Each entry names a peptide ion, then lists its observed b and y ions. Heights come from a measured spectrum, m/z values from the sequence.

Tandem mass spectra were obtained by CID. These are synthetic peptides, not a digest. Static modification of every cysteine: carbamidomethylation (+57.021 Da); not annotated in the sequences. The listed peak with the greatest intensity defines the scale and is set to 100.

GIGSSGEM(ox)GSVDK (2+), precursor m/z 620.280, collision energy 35
262.140   12 <y2>, 315.166   8 <b4>, 361.208   8 <y3>, 402.198   4 <b5>, 448.240   8 <y4>,
463.200   12 <y9²⁺>, 505.262   20 <y5>, 506.716   12 <y10²⁺>, 535.227   100 <y11²⁺>, 588.262   36 <b7>,
591.769   4 <y12²⁺>, 652.297   20 <y6>, 735.298   8 <b8>, 781.340   12 <y7>, 838.361   48 <y8>,
879.351   4 <b10>, 925.393   48 <y9>, 978.420   12 <b11>, 1012.425   16 <y10>, 1069.447   52 <y11>,
1093.447   16 <b12>

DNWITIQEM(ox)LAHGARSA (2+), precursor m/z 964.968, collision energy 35
333.188   8 <y3>, 404.225   7 <y4>, 416.156   30 <b3>, 461.247   59 <y5>, 465.235   3 <y9²⁺>,
529.241   10 <b4>, 529.756   5 <y10²⁺>, 593.785   3 <y11²⁺>, 598.306   95 <y6>, 630.288   12 <b5>,
650.327   6 <y12²⁺>, 669.343   56 <y7>, 700.851   32 <y13²⁺>, 734.848   4 <b12²⁺>, 743.372   7 <b6>,
757.393   33 <y14²⁺>, 763.359   7 <b13²⁺>, 782.427   26 <y8>, 798.877   3 <b14²⁺>, 850.433   37 <y15²⁺>,
871.431   12 <b7>, 876.928   62 <b15²⁺>, 907.454   100 <y16²⁺>, 920.444   50 <b16²⁺>, 929.462   50 <y9>,
1000.473   10 <b8>, 1058.505   35 <y10>, 1147.509   6 <b9>, 1186.563   78 <y11>, 1260.593   7 <b10>,
1299.647   32 <y12>, 1331.630   10 <b11>, 1400.695   63 <y13>, 1468.689   28 <b12>, 1513.779   7 <y14>,
1525.710   5 <b13>, 1596.748   9 <b14>

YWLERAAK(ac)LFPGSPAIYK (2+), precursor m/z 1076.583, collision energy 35
310.176   2 <y2>, 423.260   3 <y3>, 591.350   18 <y5>, 592.277   6 <b4>, 678.382   2 <y6>,
735.404   5 <y7>, 748.378   3 <b5>, 780.948   7 <y14²⁺>, 819.415   3 <b6>, 832.456   70 <y8>,
845.470   1 <y15²⁺>, 865.457   1 <b15²⁺>, 890.452   7 <b7>, 902.012   2 <y16²⁺>, 921.999   2 <b16²⁺>,
979.525   24 <y9>, 995.051   3 <y17²⁺>, 1003.530   4 <b17²⁺>, 1060.557   16 <b8>, 1092.609   6 <y10>,
1173.641   34 <b9>, 1262.714   5 <y11>, 1320.710   100 <b10>, 1333.751   2 <y12>, 1404.789   2 <y13>,
1417.763   3 <b11>, 1474.784   4 <b12>, 1560.890   1 <y14>, 1561.816   22 <b13>, 1729.906   5 <b15>,
1842.990   11 <b16>

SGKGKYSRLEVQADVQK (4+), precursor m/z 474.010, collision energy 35
147.113   4 <y1>, 187.624   3 <y3²⁺>, 229.640   3 <b5²⁺>, 245.137   1 <y4²⁺>, 273.156   1 <b3>,
275.171   5 <y2>, 280.656   4 <y5²⁺>, 288.828   1 <b8³⁺>, 311.171   5 <b6²⁺>, 326.522   2 <b9³⁺>,
330.177   1 <b4>, 344.685   5 <y6²⁺>, 354.687   2 <b7²⁺>, 369.537   17 <b10³⁺>, 374.240   29 <y3>,
395.891   1 <y10³⁺>, 402.559   36 <b11³⁺>, 424.902   2 <y11³⁺>, 432.738   4 <b8²⁺>, 445.246   100 <b12³⁺>,
458.272   13 <b5>, 479.256   3 <y12³⁺>, 489.267   39 <y4>, 507.267   51 <b14³⁺>, 521.954   2 <y13³⁺>,
540.290   8 <b15³⁺>, 540.962   8 <y14³⁺>, 553.801   37 <b10²⁺>, 560.304   96 <y5>, 583.660   10 <y15³⁺>,
593.333   3 <y10²⁺>, 603.336   64 <b11²⁺>, 621.336   2 <b6>, 636.849   13 <y11²⁺>, 667.365   41 <b12²⁺>,
688.362   11 <y6>, 702.883   7 <b13²⁺>, 718.381   8 <y12²⁺>, 760.397   25 <b14²⁺>, 787.431   1 <y7>,
809.931   7 <b15²⁺>, 810.939   12 <y14²⁺>

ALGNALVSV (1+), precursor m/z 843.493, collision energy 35
356.193   6 <b4>, 427.230   8 <b5>, 540.314   14 <b6>, 639.382   37 <b7>, 659.372   5 <y7>,
726.414   100 <b8>

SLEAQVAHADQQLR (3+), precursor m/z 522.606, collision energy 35
201.123   7 <b2>, 330.166   2 <b3>, 401.203   1 <b4>, 434.225   4 <y7²⁺>, 469.744   4 <y8²⁺>,
583.307   3 <y10²⁺>, 618.826   13 <y11²⁺>, 683.347   100 <y12²⁺>

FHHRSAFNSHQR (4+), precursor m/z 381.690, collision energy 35
175.119   1 <y1>, 220.622   8 <y3²⁺>, 264.138   3 <y4²⁺>, 285.135   41 <b2>, 287.144   2 <y7³⁺>,
289.651   5 <b4²⁺>, 303.178   30 <y2>, 333.167   2 <b5²⁺>, 362.174   6 <b9³⁺>, 368.686   23 <b6²⁺>,
394.694   1 <y6²⁺>, 407.860   30 <b10³⁺>, 413.875   100 <y10³⁺>, 422.194   2 <b3>, 440.236   7 <y3>,
442.220   3 <b7²⁺>, 450.546   1 <b11³⁺>, 459.561   19 <y11³⁺>, 473.728   4 <y8²⁺>, 499.241   8 <b8²⁺>,
527.268   2 <y4>, 542.757   5 <b9²⁺>, 611.287   1 <b10²⁺>

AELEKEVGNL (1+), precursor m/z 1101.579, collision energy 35
314.171   1 <b3>, 402.235   2 <y4>, 443.214   13 <b4>, 571.309   15 <b5>, 659.372   20 <y6>,
700.351   62 <b6>, 788.415   11 <y7>, 799.420   100 <b7>, 856.441   28 <b8>, 901.499   27 <y8>,
970.484   46 <b9>, 1030.542   1 <y9>

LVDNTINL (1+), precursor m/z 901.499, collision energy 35
328.187   5 <b3>, 442.230   14 <b4>, 460.277   5 <y4>, 543.277   49 <b5>, 574.320   5 <y5>,
656.361   100 <b6>, 689.346   17 <y6>, 770.404   84 <b7>, 788.415   12 <y7>

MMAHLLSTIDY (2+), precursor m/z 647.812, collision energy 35
263.088   2 <b2>, 297.108   34 <y2>, 392.696   1 <b7²⁺>, 410.192   6 <y3>, 443.220   2 <b8²⁺>,
471.184   2 <b4>, 499.762   6 <b9²⁺>, 511.240   6 <y4>, 516.772   10 <y9²⁺>, 557.275   100 <b10²⁺>,
582.292   7 <y10²⁺>, 584.268   7 <b5>, 598.272   18 <y5>, 697.352   40 <b6>, 711.356   5 <y6>,
784.384   15 <b7>, 824.440   3 <y7>, 885.432   15 <b8>, 998.516   45 <b9>, 1032.536   4 <y9>,
1113.543   23 <b10>, 1163.577   2 <y10>

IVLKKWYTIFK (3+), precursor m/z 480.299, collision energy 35
213.160   7 <b2>, 294.181   1 <y2>, 384.760   2 <b6²⁺>, 407.265   2 <y3>, 429.231   2 <y6²⁺>,
493.279   2 <y7²⁺>, 508.313   3 <y4>, 557.326   7 <y8²⁺>, 582.434   2 <b5>, 613.868   100 <y9²⁺>,
663.403   16 <y10²⁺>, 671.376   3 <y5>, 857.456   3 <y6>, 985.551   3 <y7>

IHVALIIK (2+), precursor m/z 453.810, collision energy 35
147.113   5 <y1>, 251.150   60 <b2>, 260.197   4 <y2>, 350.219   17 <b3>, 373.281   2 <y3>,
397.268   100 <y7²⁺>, 421.256   2 <b4>, 486.365   2 <y4>, 534.340   4 <b5>, 557.402   25 <y5>,
647.424   10 <b6>, 656.471   100 <y6>, 760.508   7 <b7>, 793.529   3 <y7>